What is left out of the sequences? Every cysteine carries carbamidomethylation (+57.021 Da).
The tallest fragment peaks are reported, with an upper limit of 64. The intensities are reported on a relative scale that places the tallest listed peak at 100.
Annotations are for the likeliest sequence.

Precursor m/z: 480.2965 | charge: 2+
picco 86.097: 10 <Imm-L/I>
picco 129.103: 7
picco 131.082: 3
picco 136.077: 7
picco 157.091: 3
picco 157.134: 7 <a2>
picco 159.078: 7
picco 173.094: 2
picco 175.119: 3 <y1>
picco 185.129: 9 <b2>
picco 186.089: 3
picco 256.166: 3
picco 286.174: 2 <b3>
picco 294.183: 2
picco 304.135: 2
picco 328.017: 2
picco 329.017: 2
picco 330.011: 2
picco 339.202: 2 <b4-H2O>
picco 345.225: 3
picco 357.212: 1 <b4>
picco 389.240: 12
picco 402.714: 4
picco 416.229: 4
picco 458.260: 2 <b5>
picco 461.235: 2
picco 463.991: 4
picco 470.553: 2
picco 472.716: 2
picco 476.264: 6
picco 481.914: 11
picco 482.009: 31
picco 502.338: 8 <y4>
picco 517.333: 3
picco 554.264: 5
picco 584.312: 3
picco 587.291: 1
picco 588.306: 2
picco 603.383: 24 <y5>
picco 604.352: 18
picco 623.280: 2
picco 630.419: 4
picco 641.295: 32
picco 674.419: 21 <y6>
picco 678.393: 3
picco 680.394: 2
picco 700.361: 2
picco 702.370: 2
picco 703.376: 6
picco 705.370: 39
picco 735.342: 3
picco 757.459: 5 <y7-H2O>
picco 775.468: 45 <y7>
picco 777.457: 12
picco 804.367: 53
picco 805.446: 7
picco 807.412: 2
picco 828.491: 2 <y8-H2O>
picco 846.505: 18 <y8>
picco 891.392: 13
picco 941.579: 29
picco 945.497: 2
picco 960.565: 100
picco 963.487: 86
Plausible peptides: {"LATATIITR": "very high, 99%"}
Formula: C42H78N12O13
Calculated mass: 958.5811 Da
Mass error: -2.8 ppm
Explained intensity: 22%
Bond coverage: 6 of 8
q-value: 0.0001
Residues whose order the peaks leave open: I6-T8

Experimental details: Origin (species): Pseudomonas fluorescens. Conditions of this sample: material: cells; medium: BHI broth; time: 24 h growth; extract: whole-cell lysate, tryptic digest. Digestion protease: trypsin. Which instrument? TripleTOF 6600.